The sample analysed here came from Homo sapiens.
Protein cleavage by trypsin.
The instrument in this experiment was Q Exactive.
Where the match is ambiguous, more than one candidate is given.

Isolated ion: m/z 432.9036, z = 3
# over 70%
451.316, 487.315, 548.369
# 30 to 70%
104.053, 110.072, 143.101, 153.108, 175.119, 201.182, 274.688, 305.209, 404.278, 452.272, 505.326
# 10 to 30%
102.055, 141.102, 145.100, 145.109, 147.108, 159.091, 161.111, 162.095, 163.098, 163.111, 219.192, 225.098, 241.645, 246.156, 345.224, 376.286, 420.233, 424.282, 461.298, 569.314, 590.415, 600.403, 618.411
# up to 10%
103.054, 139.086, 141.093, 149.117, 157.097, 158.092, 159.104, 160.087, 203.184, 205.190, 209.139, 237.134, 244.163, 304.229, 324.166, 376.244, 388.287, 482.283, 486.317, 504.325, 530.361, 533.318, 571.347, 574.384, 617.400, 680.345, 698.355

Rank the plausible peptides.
{"[+304.2054]-FFESHVAR": "99%"}

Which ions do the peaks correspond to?
102.055  imm(E)
110.072  imm(H)
158.092  y1-17
175.119  y1
241.645  y4(2+)
246.156  y2
305.209  whole tag
345.224  y3
424.282  a1
482.283  y4
569.314  y5
680.345  y6-18
698.355  y6

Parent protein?
Stromal cell-derived factor 1 (CXCL12, P48061), residues 34 to 41.